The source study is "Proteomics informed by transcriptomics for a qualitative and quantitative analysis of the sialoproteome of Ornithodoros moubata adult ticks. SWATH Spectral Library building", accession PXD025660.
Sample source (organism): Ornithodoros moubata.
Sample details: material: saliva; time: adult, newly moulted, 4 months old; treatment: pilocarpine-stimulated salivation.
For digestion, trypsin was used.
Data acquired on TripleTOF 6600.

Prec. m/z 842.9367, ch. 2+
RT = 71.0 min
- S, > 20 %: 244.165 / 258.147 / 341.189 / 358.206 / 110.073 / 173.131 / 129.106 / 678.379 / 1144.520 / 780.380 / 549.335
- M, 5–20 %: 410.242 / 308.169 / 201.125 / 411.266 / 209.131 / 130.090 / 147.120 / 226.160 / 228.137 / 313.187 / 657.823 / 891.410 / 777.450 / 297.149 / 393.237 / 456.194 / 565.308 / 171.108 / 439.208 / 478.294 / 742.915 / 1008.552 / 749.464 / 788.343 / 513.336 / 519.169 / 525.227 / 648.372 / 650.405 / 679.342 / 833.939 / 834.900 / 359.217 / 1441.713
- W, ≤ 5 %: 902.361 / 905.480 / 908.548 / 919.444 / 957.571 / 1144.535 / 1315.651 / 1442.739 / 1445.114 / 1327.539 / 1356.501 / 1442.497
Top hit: SLGLGLHVQGYSDNPK [0.99]
Mods: none
Precursor error: +0.5 ppm
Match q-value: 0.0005
From protein: Vitellogenin (Vg, B6ZIV7)
Residues: 1091-1106
Residues the ladder does not order: S1-L2, G5-L6, G10-D13, P15-K16
Identified fragments: {"244.165": "y2", "358.206": "y3", "780.380": "y7", "1144.535": "y10", "657.823": "y12²⁺", "201.125": "b2", "258.147": "b3", "678.379": "b7", "777.450": "b8", "1441.713": "b14", "130.090": "y1-NH3", "341.189": "y3-NH3", "456.194": "y4-NH3", "891.410": "y8-NH3", "410.242": "b5-H2O", "173.131": "a2", "650.405": "a7", "749.464": "a8", "833.939": "precursor-H2O²⁺", "228.137": "internal VQ", "308.169": "internal GLH", "110.073": "Imm-H", "1442.739": "b14 M+1"}